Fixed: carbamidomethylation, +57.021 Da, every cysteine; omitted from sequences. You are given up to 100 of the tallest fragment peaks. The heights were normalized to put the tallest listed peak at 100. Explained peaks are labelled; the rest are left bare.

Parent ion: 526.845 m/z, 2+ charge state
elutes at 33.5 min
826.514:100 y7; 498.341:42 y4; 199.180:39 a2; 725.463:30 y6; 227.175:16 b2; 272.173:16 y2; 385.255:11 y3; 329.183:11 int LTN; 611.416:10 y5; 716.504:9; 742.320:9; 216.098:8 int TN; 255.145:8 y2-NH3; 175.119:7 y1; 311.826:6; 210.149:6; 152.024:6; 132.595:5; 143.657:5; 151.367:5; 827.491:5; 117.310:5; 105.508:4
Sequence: LLTNLLLPR (0.99)
Explained intensity: 82%
Bond coverage: 7 of 8
Protein's organism: Acanthamoeba castellanii
Order taken from the database: none

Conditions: The sample comes from Acanthamoeba castellanii str. Neff. Sample conditions: strain: Neff; material: purified mature cyst walls. Protein cleavage by trypsin.